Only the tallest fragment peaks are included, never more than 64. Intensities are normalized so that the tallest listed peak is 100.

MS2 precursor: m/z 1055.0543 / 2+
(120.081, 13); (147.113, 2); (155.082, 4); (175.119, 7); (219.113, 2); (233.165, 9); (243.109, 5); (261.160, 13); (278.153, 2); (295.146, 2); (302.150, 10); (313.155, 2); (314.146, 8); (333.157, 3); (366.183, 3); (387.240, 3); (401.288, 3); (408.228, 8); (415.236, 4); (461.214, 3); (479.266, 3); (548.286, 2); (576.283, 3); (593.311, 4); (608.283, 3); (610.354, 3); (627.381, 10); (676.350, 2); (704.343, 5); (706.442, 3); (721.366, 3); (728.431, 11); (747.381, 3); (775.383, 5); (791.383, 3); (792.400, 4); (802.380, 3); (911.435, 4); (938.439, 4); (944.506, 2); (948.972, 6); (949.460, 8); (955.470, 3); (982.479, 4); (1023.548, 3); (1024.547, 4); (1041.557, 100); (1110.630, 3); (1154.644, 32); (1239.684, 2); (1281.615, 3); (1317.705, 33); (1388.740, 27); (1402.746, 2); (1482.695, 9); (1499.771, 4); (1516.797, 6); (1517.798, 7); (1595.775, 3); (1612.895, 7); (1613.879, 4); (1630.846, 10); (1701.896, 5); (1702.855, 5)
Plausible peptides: {"IFFANQAYLPSETPELLR": "very strong, 99%"}
Modifications: none
Formula: C99H149N23O28
Precursor mass error: -0.1 ppm
Intensity explained: 77%
Backbone bonds with an ion: 13 of 17
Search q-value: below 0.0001
Neutral mass: 2108.094 Da
Fragment annotation: y9 = 1041.56; y11 = 1317.71; y10 = 1154.64; y12 = 1388.74; F immonium = 120.08; b2 = 261.16; y6 = 728.43; y5 = 627.38; y14 = 1630.85; a2 = 233.17; b3 = 408.23; ANQ internal = 314.15; y13 isotope = 1517.80; y1 = 175.12; y13 = 1516.80; b7-NH3 = 775.38; NQ internal = 243.11; b6-NH3 = 704.34; y15 = 1701.90; b7 = 792.40; b8-NH3 = 938.44; y13-NH3 = 1499.77; b5 = 593.31; y3 = 401.29; b8 = 955.47; FANQ internal = 461.21; FFA internal = 366.18; b5-NH3 = 576.28; b6 = 721.37; y9-H2O = 1023.55; y5-NH3 = 610.35; b4 = 479.27; FAN internal = 333.16; FA internal = 219.11; FF internal = 295.15; y8 = 944.51

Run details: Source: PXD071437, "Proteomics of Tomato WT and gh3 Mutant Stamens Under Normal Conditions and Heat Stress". Sample species: Solanum lycopersicum. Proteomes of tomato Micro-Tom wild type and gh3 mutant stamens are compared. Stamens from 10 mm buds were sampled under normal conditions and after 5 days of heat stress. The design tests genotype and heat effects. Experimental condition: strain: Micro-Tom; material: stamens from 10 mm floral buds. The digestion used trypsin. Spectrometer: Q Exactive.